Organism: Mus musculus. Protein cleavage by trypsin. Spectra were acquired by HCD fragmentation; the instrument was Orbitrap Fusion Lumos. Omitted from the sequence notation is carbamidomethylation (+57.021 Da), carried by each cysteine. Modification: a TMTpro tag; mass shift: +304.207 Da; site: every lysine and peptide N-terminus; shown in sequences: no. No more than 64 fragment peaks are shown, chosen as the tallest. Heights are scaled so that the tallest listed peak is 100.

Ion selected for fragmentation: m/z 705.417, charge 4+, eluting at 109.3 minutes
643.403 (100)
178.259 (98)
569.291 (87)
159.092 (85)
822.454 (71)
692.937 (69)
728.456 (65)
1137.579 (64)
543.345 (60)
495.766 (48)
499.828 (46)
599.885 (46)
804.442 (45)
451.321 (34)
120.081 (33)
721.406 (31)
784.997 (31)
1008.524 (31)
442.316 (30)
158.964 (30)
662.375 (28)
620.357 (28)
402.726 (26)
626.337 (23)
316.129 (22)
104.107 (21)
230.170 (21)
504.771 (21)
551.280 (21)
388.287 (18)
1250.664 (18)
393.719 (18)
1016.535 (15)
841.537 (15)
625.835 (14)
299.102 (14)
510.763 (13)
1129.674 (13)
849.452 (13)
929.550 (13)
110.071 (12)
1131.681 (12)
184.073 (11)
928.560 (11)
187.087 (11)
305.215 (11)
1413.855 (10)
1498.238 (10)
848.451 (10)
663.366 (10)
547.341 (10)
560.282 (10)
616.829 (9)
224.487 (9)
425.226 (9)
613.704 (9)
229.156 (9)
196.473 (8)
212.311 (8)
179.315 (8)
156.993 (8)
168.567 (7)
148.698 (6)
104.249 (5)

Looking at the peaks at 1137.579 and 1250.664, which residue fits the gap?
The gap amounts to 113.085; the matching residue is leucine or isoleucine (L/I) at residue mass 113.084.

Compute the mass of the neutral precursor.
(m/z − 1.00728) × 4 = 2817.639 Da.

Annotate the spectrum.
y1	451.321
y2^2	442.316
y3^2	499.828
y4^2	543.345
y5^2	599.885
y6^2	643.403
y7^2	692.937
y8^2	728.456
y9^2	784.997
y10^2	841.537
b3	620.357
b4	721.406
b5	822.454
b6	1008.524
b7	1137.579
b8	1250.664
b5-H2O	804.442
int WE	316.129
imm. W	159.092
cleaved tag	305.215

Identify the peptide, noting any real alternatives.
DSITTWEILAVSLSDKK
Reliability: 99%

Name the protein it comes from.
Complement C3 (C3, P01027), residues 797 to 813 (not unique: other genes encoding it, 1).

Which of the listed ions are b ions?
b3, b4, b5, b6, b7 and b8.

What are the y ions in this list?
y1, y2, y3, y4, y5, y6, y7, y8, y9 and y10.

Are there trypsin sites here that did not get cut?
The chain stayed uncut after K16, which makes 1.